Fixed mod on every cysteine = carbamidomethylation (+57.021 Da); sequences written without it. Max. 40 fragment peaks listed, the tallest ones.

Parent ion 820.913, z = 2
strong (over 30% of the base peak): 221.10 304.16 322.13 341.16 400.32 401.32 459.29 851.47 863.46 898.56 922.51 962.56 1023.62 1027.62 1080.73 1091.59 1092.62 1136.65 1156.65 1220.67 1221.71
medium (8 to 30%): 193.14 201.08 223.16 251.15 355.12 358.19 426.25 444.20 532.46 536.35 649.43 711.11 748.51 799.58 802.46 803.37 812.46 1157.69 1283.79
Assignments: y4 536.35, y5 649.43, y6 748.51, y7 863.46, y8 962.56, y9 1091.59, y10 1220.67, y12(2+) 711.11, b2 221.10, b3 322.13, b3-H2O 304.16, a2 193.14, y9 iso1 1092.62, y10 iso1 1221.71
Shortlist:
- GYTVEEVDVLM[+15.9949]NKK (very high)
Monoisotopic mass: 1639.8127 Da | Share of listed intensity explained: 40% | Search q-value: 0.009 | Neutral mass: 1639.811 Da

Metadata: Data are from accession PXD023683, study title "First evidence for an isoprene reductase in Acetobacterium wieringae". Conditions of this sample: organism: enrichment culture (Acetobacterium wieringae and Comamonas sp.); material: cells; medium: H2/bicarbonate minimal medium; treatment: isoprene; time: 10 days. Protease used: trypsin. Precursors were fragmented using HCD; instrument: Orbitrap Fusion Lumos. Low-resolution MS/MS; allow 0.5 m/z on fragment masses.